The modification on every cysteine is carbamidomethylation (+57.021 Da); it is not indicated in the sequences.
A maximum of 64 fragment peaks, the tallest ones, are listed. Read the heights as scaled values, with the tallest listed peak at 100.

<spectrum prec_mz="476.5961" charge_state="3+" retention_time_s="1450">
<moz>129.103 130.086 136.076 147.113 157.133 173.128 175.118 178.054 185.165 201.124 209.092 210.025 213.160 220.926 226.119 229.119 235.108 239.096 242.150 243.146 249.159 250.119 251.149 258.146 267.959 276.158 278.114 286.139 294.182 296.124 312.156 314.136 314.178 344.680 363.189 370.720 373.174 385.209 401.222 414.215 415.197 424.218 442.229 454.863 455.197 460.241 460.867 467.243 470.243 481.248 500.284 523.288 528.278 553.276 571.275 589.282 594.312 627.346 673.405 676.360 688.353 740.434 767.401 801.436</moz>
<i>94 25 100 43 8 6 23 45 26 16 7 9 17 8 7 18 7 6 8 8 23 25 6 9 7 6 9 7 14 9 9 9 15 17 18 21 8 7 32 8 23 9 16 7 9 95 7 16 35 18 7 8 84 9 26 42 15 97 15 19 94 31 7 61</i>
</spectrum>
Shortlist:
1. NKGDIVIVEPSEK (very strong)
Mods: none
Monoisotopic mass: 1426.7668 Da
Error: -0.2 ppm
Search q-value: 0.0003
Protein match: Sulfide:quinone oxidoreductase, mitochondrial (sqor, Q54DK1)
Residues: 69-81
Species: Dictyostelium discoideum
Measured neutral mass: 1426.766 Da
Matched peaks:
* 147.113 = y1
* 276.158 = y2
* 363.189 = y3
* 460.241 = y4
* 589.282 = y5
* 688.353 = y6
* 344.680 = y6++
* 801.436 = y7
* 401.222 = y7++
* 243.146 = b2
* 415.197 = b4
* 528.278 = b5
* 627.346 = b6
* 314.178 = b6++
* 740.434 = b7
* 370.720 = b7++
* 129.103 = y1-H2O
* 130.086 = y1-NH3
* 258.146 = y2-H2O
* 442.229 = y4-H2O
* 571.275 = y5-H2O
* 286.139 = y5-H2O++
* 226.119 = b2-NH3
* 500.284 = a5
* 185.165 = internal-IV-CO
* 201.124 = internal-DI-CO
* 213.160 = internal-IV
* 229.119 = internal-DI
* 296.124 = internal-EPS-H2O
* 314.136 = internal-EPS
* 385.209 = internal-GDIV

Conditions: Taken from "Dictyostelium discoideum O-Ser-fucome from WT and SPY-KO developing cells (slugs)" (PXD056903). Taxon: Dictyostelium discoideum. Recorded for this sample: strain: AX3; genotype: wild type; treatment: immunoprecipitation with anti-O-Ser-fucose antibody; extract: anti-FOS immunoprecipitate. The sample was digested using trypsin. Spectra were recorded on Q Exactive Plus using HCD fragmentation.